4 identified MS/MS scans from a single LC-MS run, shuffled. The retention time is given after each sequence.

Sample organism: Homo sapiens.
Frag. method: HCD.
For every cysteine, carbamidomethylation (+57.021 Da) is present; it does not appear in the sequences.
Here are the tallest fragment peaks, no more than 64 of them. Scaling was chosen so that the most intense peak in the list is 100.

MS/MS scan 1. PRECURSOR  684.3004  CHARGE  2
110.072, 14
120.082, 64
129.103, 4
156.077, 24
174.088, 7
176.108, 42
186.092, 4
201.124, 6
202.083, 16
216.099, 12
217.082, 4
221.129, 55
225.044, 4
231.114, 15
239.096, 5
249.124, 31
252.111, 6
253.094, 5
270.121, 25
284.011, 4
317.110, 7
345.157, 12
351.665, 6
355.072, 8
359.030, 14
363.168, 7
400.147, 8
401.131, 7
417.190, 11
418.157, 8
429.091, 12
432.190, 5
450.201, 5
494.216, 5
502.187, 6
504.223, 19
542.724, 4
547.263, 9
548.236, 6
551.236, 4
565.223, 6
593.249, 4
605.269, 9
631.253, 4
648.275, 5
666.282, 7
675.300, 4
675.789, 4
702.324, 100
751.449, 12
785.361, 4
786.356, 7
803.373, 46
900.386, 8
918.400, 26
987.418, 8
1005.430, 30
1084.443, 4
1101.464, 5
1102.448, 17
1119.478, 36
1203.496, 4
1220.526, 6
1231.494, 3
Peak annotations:
156.077 → y1
270.121 → y2
417.190 → y3
504.223 → y4
605.269 → y5
702.324 → y6
351.665 → y6++
803.373 → y7
918.400 → y8
1005.430 → y9
1119.478 → y10
1220.526 → y11
249.124 → b2
363.168 → b3
450.201 → b4
565.223 → b5
666.282 → b6
252.111 → y2-H2O
253.094 → y2-NH3
785.361 → y7-H2O
900.386 → y8-H2O
987.418 → y9-H2O
494.216 → y9-H2O++
1101.464 → y10-H2O
1102.448 → y10-NH3
551.236 → y10-H2O++
1203.496 → y11-NH3
231.114 → b2-H2O
345.157 → b3-H2O
432.190 → b4-H2O
221.129 → a2
675.300 → precursor-H2O++
675.789 → precursor-NH3++
174.088 → NS-CO internal
202.083 → NS internal
216.099 → TN internal
217.082 → DT internal
317.110 → NSD internal
418.157 → TNSD internal
110.072 → immonium H
120.082 → immonium F
Proposed sequence: FTNSDTPTSFNH
Estimated probability: 99%
RT (min): 29.1

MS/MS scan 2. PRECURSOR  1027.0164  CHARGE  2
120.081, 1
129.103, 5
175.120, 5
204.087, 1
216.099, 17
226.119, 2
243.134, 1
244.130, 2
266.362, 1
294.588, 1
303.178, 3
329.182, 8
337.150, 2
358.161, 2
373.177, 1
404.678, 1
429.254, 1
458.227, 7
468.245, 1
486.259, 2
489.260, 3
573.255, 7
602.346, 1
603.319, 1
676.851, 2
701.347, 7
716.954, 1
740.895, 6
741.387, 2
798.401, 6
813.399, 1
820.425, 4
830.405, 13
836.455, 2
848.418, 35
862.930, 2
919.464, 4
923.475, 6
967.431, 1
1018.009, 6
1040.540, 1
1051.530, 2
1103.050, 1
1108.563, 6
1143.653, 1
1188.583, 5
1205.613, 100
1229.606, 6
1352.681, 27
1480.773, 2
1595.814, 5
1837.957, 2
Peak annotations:
175.120 → y1
303.178 → y2
489.260 → y3
602.346 → y4
836.455 → y6
923.475 → y7
1051.530 → y8
1108.563 → y9
1205.613 → y10
1352.681 → y11
676.851 → y11++
1480.773 → y12
740.895 → y12++
1595.814 → y13
798.401 → y13++
862.930 → y14++
1837.957 → y15
919.464 → y15++
216.099 → b2
329.182 → b3
458.227 → b4
573.255 → b5
701.347 → b6
848.418 → b7
1188.583 → y10-NH3
830.405 → b7-H2O
820.425 → a7
1018.009 → precursor-H2O++
243.134 → LE internal
244.130 → DK internal
358.161 → LED internal
486.259 → LEDK internal
120.081 → immonium F
Proposed sequence: SQLEDKFPGQSSFLWQR
Estimated probability: 99%
RT (min): 49.5

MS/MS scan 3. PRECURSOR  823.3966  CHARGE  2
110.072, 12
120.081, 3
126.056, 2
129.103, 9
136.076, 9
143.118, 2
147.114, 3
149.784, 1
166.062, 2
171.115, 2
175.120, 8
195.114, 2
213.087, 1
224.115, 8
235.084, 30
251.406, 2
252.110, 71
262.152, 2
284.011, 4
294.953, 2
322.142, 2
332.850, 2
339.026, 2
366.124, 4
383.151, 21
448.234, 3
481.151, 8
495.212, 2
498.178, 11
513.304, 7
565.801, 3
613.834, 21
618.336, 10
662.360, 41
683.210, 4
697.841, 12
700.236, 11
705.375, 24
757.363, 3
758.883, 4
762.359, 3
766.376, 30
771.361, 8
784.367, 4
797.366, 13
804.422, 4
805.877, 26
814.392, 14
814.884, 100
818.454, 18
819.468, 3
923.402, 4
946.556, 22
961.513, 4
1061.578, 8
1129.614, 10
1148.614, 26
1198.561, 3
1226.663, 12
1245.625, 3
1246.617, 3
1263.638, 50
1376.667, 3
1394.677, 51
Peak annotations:
175.120 → y1
262.152 → y2
448.234 → y3
618.336 → y5
705.375 → y6
818.454 → y7
946.556 → y8
1061.578 → y9
1148.614 → y10
1263.638 → y11
1394.677 → y12
697.841 → y12++
766.376 → y13++
252.110 → b2
383.151 → b3
498.178 → b4
700.236 → b6
1198.561 → b11
565.801 → y10-H2O++
1245.625 → y11-H2O
1246.617 → y11-NH3
1376.667 → y12-H2O
757.363 → y13-H2O++
235.084 → b2-NH3
366.124 → b3-NH3
481.151 → b4-NH3
683.210 → b6-NH3
923.402 → b8-H2O
224.115 → a2
814.392 → precursor-H2O++
814.884 → precursor-NH3++
143.118 → GL-CO internal
171.115 → GL internal
110.072 → immonium H
Proposed sequence: NHMDSDKLSGLWSR
Estimated probability: 99%
RT (min): 39.5

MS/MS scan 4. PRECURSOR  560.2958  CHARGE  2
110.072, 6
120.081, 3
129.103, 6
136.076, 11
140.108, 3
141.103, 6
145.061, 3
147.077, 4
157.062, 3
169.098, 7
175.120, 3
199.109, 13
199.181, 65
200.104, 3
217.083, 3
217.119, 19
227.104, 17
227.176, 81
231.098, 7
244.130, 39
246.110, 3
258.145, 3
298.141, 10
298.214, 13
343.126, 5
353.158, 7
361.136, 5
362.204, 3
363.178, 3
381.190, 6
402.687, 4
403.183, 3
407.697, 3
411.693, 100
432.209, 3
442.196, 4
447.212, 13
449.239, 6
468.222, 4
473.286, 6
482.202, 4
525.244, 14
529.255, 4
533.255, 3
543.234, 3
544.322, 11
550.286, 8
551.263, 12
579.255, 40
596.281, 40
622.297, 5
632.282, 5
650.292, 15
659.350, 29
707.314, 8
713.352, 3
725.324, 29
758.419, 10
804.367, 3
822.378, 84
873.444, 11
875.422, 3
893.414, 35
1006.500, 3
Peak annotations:
147.077 → y1
244.130 → y2
381.190 → y3
468.222 → y4
525.244 → y5
596.281 → y6
725.324 → y7
822.378 → y8
411.693 → y8++
893.414 → y9
447.212 → y9++
1006.500 → y10
227.176 → b2
298.214 → b3
227.104 → y2-NH3
363.178 → y3-H2O
579.255 → y6-NH3
707.314 → y7-H2O
804.367 → y8-H2O
402.687 → y8-H2O++
403.183 → y8-NH3++
199.181 → a2
141.103 → AP-CO internal
145.061 → GS internal
169.098 → AP internal
298.141 → APE internal
353.158 → AGSH internal
442.196 → PEAGS internal
110.072 → immonium H
Proposed sequence: LLAPEAGSHPQ
Estimated probability: 99%
RT (min): 26.7